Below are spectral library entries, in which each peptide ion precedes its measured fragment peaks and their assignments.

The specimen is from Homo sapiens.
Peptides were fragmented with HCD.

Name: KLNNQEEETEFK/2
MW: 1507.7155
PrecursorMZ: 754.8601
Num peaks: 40
110.036 5
120.080 20 immonium F
129.102 100 y1-H2O
130.086 11 y1-NH3
147.112 40 y1
148.132 3
197.164 8
198.123 5
225.041 7
231.096 4 internal ET
239.094 6
246.635 5
276.168 10 y2-H2O
294.179 97 y2
311.205 9
339.198 5 b3-NH3
405.211 12 y3-H2O
415.243 6
423.224 6 y3
440.120 6
524.267 36 y4
553.764 6
581.303 9 b5-NH3
653.312 13 y5
727.367 6 b6
746.343 40 prec-NH3^2+
782.353 11 y6
911.396 26 y7
912.387 9
985.460 11 b8
1022.429 9 y8-NH3
1069.491 12 b9-NH3
1086.493 7 b9
1135.492 7 y9-H2O
1153.502 8 y9
1198.506 10 b10-NH3
1215.536 29 b10
1267.545 32 y10
1380.618 11 y11
1381.622 12 y11 M+1
ID confidence: near certain

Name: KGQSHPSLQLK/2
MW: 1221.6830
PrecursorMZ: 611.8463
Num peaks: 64
110.071 3 immonium H
129.102 33 y1-H2O
130.086 14 y1-NH3
147.112 30 y1
239.093 3
242.148 4 internal LQ
242.185 3 y2-H2O
260.196 40 y2
297.154 4 b3-NH3
299.058 2
314.181 8 b3
355.067 10
357.065 3
361.681 3 b7^2+
366.176 3
370.244 5 y3-H2O
371.227 10 y3-NH3
383.202 4 b4-H2O
388.254 11 y3
401.215 4 b4
409.216 9 b8-H2O^2+
410.174 4 internal GQSH
426.232 16 internal PSLQ
454.972 3
468.253 11
473.244 8 b9-H2O^2+
473.739 9 b9-NH3^2+
479.965 3
482.251 68 b9^2+
501.338 5 y4
502.250 4
510.276 16 a5
519.293 4 y9^2+
520.262 15 b5-H2O
521.241 6 b5-NH3
524.798 4
529.791 3 b10-H2O^2+
538.271 66 b5
538.795 22 b10^2+
539.288 17 y10-NH3^2+
547.800 31 y10^2+
558.957 3
588.369 10 y5
593.836 3
594.332 3
602.839 20 prec-H2O^2+
603.336 46 prec-NH3^2+
668.401 3 y6-NH3
685.421 100 y6
706.841 4
804.471 3 y7-H2O
817.432 3 b8-H2O
822.483 15 y7
835.437 24 b8
836.427 5
909.517 18 y8
946.474 5 b9-NH3
948.473 3
963.493 53 b9
1020.543 3 y9-NH3
1048.587 5 a10
1059.543 4 b10-NH3
1076.577 33 b10
1094.595 25 y10
ID confidence: near certain

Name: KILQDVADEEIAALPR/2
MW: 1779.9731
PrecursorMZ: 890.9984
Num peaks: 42
115.087 6
116.510 5
119.039 5
120.081 6
121.584 5
129.102 73
138.758 5
147.113 7
175.119 10 y1
182.689 6
197.165 34
242.150 12 internal LQ
259.092 9 internal EE
272.173 34 y2
355.275 11 b3
357.179 15 internal LQD
385.256 14 y3
494.235 9
496.988 11
509.998 13
527.330 15 y5
598.363 14 b5
628.034 11
640.420 33 y6
660.339 11
699.228 10
769.464 34 y7
798.139 11
883.481 39 b8
898.506 42 y8
921.409 49
936.739 13
1013.524 62 y9
1014.547 13
1084.562 100 y10
1134.509 14
1183.645 49 y11
1233.577 14
1298.668 72 y12
1426.732 19 y13
1427.734 38
1539.823 43 y14
ID confidence: near certain